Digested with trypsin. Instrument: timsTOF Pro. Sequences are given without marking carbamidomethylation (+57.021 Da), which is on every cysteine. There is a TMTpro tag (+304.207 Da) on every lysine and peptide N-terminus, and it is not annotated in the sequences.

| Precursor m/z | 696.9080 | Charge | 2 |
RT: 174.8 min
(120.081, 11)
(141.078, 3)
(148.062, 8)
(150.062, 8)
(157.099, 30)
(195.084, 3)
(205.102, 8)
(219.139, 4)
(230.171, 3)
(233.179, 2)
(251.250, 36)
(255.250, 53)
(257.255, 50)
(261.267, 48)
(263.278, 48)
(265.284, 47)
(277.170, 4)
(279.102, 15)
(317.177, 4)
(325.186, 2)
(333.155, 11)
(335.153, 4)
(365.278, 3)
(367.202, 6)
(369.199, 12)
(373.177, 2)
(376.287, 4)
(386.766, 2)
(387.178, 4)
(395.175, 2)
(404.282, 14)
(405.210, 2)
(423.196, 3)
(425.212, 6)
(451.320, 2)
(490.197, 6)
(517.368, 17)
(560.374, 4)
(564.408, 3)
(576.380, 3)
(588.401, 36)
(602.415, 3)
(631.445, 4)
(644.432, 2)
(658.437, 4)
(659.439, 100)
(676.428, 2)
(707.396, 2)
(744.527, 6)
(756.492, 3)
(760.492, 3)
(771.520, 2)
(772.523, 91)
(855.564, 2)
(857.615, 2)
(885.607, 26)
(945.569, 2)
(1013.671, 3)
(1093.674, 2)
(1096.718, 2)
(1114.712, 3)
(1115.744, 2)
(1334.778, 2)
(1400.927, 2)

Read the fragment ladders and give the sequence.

The precursor at m/z 696.9080 with charge 2+ has a neutral mass of 1391.801 Da.

b ladder as read from the N-terminus, with a proton (1.007) as the base:
b1 404.282: +403.275 = V with the terminal +304.21
b2 517.368: +113.086 = L/I
b3 588.401: +71.033 = A
b4 659.439: +71.038 = A
b5 772.523: +113.084 = L/I
b6 885.607: +113.084 = L/I
b7 1013.671: +128.064 = Q
b8 1114.712: +101.041 = T
Step from the final b ion to the whole peptide (MH+ - H2O): 260.09 = tentatively E + M, order unknown

Partial sequence: VLAALLQT<gap 260.09>. L is written for L/I.

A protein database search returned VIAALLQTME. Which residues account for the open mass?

260.09: ME, 260.083 by calculation
Peptide mass: 1391.802 Da (calculated).

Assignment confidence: very strong
Annotated peaks: 148.062 y1; 279.102 y2; 376.287 a1; 404.282 b1; 490.197 y4-18; 517.368 b2; 588.401 b3; 631.445 a4; 659.439 b4; 744.527 a5; 772.523 b5; 857.615 a6; 885.607 b6; 1013.671 b7; 1114.712 b8